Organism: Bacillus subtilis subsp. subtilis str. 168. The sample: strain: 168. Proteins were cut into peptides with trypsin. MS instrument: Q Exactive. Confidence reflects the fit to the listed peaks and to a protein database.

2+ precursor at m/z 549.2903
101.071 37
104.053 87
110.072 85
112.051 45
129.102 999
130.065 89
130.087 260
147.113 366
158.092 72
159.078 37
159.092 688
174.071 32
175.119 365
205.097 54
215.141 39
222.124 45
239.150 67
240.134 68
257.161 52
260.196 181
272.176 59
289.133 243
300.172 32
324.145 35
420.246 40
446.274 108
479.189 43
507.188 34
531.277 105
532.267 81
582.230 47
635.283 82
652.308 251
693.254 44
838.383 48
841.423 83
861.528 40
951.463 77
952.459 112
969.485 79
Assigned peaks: [(147.113, "y1 +K"), (260.196, "y2 +L"), (446.274, "y3 +W"), (841.423, "y6 +EEH"), (969.485, "y7 +Q"), (257.161, "b2 +KQ"), (652.308, "b5 +EEH"), (838.383, "b6 +W"), (951.463, "b7 +L"), (129.102, "y1-H2O"), (130.087, "y1-NH3"), (952.459, "y7-NH3"), (239.150, "b2-H2O"), (240.134, "b2-NH3"), (635.283, "b5-NH3"), (272.176, "internal-WL-CO"), (300.172, "internal-WL"), (324.145, "internal-HW"), (582.230, "internal-EEHW"), (101.071, "immonium Q"), (110.072, "immonium H"), (159.092, "immonium W")]
Ranked matches:
1) KQEEHWLK 99%
Modified residues: none
Calculated mass: 1096.5665 Da
Mass error: -0.5 ppm
Share of listed intensity explained: 72%
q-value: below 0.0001
Organism: Bacillus subtilis
Precursor neutral mass: 1096.566 Da
Order not shown by the fragments: E3-H5